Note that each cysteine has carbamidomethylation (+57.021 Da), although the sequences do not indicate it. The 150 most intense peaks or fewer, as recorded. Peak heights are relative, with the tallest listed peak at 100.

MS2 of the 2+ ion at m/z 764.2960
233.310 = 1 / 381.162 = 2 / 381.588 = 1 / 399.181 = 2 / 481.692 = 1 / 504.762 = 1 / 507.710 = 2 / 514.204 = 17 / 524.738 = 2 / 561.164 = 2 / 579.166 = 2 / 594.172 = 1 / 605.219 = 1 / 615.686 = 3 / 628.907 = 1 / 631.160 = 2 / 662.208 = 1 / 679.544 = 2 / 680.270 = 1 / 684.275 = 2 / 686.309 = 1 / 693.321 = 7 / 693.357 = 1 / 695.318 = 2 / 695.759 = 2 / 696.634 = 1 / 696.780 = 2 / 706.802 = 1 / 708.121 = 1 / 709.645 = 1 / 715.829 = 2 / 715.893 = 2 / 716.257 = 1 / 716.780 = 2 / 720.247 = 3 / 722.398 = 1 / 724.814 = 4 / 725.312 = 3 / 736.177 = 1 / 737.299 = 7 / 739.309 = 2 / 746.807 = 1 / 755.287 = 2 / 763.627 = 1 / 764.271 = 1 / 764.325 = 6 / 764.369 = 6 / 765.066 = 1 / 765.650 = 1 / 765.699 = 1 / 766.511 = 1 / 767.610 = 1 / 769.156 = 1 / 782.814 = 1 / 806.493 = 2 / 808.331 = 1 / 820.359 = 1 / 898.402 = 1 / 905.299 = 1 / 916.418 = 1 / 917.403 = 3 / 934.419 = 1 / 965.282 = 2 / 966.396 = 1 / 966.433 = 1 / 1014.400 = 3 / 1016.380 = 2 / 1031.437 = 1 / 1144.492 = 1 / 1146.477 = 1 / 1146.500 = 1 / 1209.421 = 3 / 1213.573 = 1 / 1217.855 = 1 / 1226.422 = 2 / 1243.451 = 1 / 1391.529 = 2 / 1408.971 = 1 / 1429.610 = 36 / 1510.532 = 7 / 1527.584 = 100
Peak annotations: b4+ at 514.204; y5+ at 693.321; b7-H3PO4+ at 737.299; y8+ at 1014.400; y10-NH3+ at 1226.422; b3+ at 399.181; y8++ at 507.710; p-H2O++ at 755.287; b3-H2O+ at 381.162; y11++ at 695.759; y8-H3PO4+ at 916.418; y9-H3PO4+ at 1031.437; y10+ at 1243.451
Hits:
1. HFNDPGS[Phospho]PCFNR, probability 90%
Modified residues: phosphorylation on S7
Molecular formula: C62H87N20O22PS
Calculated monoisotopic mass: 1526.5762 Da
Precursor mass error: +0.8 ppm
Intensity explained: 17%
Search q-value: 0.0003
Measured neutral mass: 1526.577 Da
Residues whose order the peaks leave open: P5-S7, P8-R12

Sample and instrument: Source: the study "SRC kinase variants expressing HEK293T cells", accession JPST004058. The analysed material came from Homo sapiens. Experimental condition: strain: HEK293T; material: cell lysate; extract: TiO2 phosphopeptide enrichment. The protease here was trypsin.